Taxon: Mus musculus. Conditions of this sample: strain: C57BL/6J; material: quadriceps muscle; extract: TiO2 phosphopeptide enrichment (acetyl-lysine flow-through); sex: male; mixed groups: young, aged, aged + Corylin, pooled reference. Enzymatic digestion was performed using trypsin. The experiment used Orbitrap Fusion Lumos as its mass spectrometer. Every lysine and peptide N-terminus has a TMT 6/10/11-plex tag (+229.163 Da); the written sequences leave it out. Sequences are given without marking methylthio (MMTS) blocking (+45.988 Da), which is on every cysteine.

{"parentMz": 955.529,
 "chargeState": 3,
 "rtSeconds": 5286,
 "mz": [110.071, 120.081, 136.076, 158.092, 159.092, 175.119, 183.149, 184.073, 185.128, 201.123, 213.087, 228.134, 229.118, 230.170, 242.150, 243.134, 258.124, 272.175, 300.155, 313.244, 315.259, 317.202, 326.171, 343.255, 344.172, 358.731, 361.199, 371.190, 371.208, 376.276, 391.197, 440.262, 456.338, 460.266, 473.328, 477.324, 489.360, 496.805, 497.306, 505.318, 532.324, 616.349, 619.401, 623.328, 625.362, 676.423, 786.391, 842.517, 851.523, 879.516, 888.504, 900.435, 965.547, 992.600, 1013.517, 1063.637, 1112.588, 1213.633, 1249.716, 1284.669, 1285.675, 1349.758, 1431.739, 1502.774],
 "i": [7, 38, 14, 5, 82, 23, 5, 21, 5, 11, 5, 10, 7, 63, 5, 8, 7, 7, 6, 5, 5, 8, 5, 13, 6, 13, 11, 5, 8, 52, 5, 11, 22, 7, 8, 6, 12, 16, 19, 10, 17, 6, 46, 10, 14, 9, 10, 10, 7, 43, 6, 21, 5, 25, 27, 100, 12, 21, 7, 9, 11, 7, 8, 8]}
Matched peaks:
mz,ion
120.08,imm(F)
136.08,imm(Y)
158.09,y1-17
159.09,imm(W)
175.12,y1
185.13,internal LA
201.12,internal TV
228.13,internal LN
230.17,intact tag
258.12,internal AW
315.26,a1
343.26,b1
344.17,y2-17
361.20,y2
371.21,internal LAW
391.20,internal LNY
456.34,b2
460.27,y3
619.40,b3
623.33,y4
786.39,y5
851.52,a5
879.52,b5
900.44,y6
992.60,b6
1013.52,y7
1063.64,b7
1112.59,y8
1213.63,y9
1249.72,b8
1284.67,y10
1285.68,y10 isotope
1431.74,y11
1502.77,y12
Matches:
1. LLYPYLAWLAFATVLNYYVWR - 99%
Molecular formula: C143[13C]4H207N28[15N]O30
Monoisotopic mass: 2863.5668 Da
Explained intensity: 69%
Bond coverage: 19 of 20
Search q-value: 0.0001
Protein match: Translocator protein (Tspo, P50637)
Location: 136-156
Observed mass: 2863.565 Da